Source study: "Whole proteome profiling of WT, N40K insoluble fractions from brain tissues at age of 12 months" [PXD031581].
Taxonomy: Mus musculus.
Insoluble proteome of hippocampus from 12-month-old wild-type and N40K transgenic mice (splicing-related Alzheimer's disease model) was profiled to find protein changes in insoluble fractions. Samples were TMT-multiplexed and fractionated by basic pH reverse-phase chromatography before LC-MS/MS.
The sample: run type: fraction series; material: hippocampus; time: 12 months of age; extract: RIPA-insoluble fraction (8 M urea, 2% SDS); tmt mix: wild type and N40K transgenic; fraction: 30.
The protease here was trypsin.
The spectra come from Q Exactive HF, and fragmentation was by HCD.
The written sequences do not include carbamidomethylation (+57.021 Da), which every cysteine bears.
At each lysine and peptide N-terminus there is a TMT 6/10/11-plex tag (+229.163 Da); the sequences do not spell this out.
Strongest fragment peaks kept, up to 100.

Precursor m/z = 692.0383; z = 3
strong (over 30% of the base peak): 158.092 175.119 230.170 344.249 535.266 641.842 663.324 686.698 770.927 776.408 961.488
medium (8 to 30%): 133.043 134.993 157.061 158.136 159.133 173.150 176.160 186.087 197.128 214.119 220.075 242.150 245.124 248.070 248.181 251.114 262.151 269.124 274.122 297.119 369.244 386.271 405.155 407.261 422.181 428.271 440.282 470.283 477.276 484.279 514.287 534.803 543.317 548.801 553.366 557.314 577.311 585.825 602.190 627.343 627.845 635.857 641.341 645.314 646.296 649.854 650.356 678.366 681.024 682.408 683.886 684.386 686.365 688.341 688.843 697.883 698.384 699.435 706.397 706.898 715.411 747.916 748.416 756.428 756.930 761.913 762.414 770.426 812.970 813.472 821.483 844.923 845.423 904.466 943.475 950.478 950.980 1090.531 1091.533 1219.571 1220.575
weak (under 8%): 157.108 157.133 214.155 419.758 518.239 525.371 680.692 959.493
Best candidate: RAIEREEGQLQLCSR
Reliability: 0.99
Modified residues: only the fixed ones | Share of listed intensity explained: 63% | Cleavages seen: 12 of 14 | Observed mass: 2073.093 Da | Order not shown by the fragments: A2-E4
Peaks accounted for:
y1	175.12
y2	262.15
y3	422.18
y4	535.27
y5	663.32
y6	776.41
y7	904.47
y8	961.49
y9	1090.53
y10	1219.57
y11(2+)	688.34
y14(2+)	844.92
b1	386.27
b4	699.44
b5(2+)	428.27
b7(2+)	557.31
b8(2+)	585.83
b9(2+)	649.85
b10(2+)	706.40
b11(2+)	770.43
y1-18	157.11
y1-17	158.09
y2-17	245.12
y3-17	405.16
y4-17	518.24
y5-18	645.31
y5-17	646.30
y8-18	943.48
b2-17	440.28
b3-17	553.37
b4-17	682.41
b5-17(2+)	419.76
b6-17(2+)	484.28
b7-17(2+)	548.80
b8-17(2+)	577.31
b9-17(2+)	641.34
b10-17(2+)	697.88
b11-17(2+)	761.91
prec-17(3+)	686.37
internal GQ	186.09
internal QL-28	214.16
internal CS-28	220.08
internal QL	242.15
internal CS	248.07
internal LC	274.12
imm(C(cam))	133.04
tag ion	230.17
b9-17(2+)+i	641.84
b9(2+)+i	650.36
y11(2+)+i	688.84
b10-17(2+)+i	698.38
b10(2+)+i	706.90
b11-17(2+)+i	762.41
b11(2+)+i	770.93
y9+i	1091.53
y10+i	1220.58